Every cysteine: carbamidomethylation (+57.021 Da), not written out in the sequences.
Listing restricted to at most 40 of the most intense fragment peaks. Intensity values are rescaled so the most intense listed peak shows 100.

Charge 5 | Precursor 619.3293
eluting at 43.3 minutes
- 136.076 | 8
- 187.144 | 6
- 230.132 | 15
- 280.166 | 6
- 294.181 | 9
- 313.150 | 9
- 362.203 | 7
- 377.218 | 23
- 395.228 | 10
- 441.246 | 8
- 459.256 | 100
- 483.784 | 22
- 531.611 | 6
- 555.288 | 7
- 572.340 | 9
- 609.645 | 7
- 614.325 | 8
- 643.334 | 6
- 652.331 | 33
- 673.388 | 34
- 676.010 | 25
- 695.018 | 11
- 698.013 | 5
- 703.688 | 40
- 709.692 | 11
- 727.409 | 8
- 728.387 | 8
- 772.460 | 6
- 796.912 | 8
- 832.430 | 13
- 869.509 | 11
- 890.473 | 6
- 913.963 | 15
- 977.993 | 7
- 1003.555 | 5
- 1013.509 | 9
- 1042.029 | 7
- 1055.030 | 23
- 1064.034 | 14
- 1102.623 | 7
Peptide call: RSAPTTLYLVHTDHAYQATPPVTIPGSAK [99%]
Mods: none
Precursor error: +0.3 ppm
Backbone bonds with an ion: 18 of 28
From protein: Zinc finger protein 704 (ZNF704, Q6ZNC4)
Species: Homo sapiens
Precursor neutral mass: 3091.610 Da
Residues the ladder does not order: R1-T6, H11-D13, G26-K29
Peaks accounted for:
- 136.076 | 8 Imm-Y
- 187.144 | 6 none
- 230.132 | 15 y5++
- 280.166 | 6 none
- 294.181 | 9 int(PPV)
- 313.150 | 9 int(PGSA)
- 362.203 | 7 y4
- 377.218 | 23 none
- 395.228 | 10 int(TPPV)
- 441.246 | 8 y5-H2O
- 459.256 | 100 y5
- 483.784 | 22 y10++
- 531.611 | 6 b14+++
- 555.288 | 7 b15+++
- 572.340 | 9 y6
- 609.645 | 7 b16+++
- 614.325 | 8 b6
- 643.334 | 6 none
- 652.331 | 33 b17+++
- 673.388 | 34 y7
- 676.010 | 25 b18+++
- 695.018 | 11 none
- 698.013 | 5 none
- 703.688 | 40 none
- 709.692 | 11 b19+++
- 727.409 | 8 b7
- 728.387 | 8 b13++
- 772.460 | 6 y8
- 796.912 | 8 b14++
- 832.430 | 13 b15++
- 869.509 | 11 y9
- 890.473 | 6 b8
- 913.963 | 15 b16++
- 977.993 | 7 b17++
- 1003.555 | 5 b9
- 1013.509 | 9 b18++
- 1042.029 | 7 none
- 1055.030 | 23 b19-H2O++
- 1064.034 | 14 b19++
- 1102.623 | 7 b10

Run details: The sample is from Homo sapiens. Frag. method: HCD.